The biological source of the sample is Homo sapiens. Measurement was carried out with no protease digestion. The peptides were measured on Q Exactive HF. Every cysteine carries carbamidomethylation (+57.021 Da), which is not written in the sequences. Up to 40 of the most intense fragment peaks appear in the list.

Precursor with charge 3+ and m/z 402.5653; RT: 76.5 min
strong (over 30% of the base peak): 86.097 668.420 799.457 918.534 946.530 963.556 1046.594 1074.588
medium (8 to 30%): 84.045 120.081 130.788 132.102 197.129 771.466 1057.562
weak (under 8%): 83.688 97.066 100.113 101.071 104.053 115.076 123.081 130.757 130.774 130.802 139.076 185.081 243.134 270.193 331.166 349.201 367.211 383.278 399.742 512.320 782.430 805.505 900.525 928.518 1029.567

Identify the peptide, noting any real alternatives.
RLLERMFQL - firm

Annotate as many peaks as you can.
946.53 -> b7, 918.53 -> a7, 1046.59 -> a8, 1074.59 -> b8, 668.42 -> b5, 86.10 -> imm(L/I), 799.46 -> b6, 84.05 -> imm(E-H2O), 120.08 -> imm(F), 1057.56 -> b8-NH3, 132.10 -> y1, 771.47 -> a6, 243.13 -> y2-NH3, 270.19 -> b2, 101.07 -> imm(Q), 928.52 -> b7-H2O, 782.43 -> b6-NH3, 383.28 -> b3, 512.32 -> b4, 104.05 -> imm(M)

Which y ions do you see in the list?
y1.

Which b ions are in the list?
b2, b3, b4, b5, b6, b7 and b8.

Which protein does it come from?
Glypican-6 (GPC6, Q9Y625), residues 167 to 175.

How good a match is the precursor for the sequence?
Computed m/z 402.5656, giving -0.8 ppm error.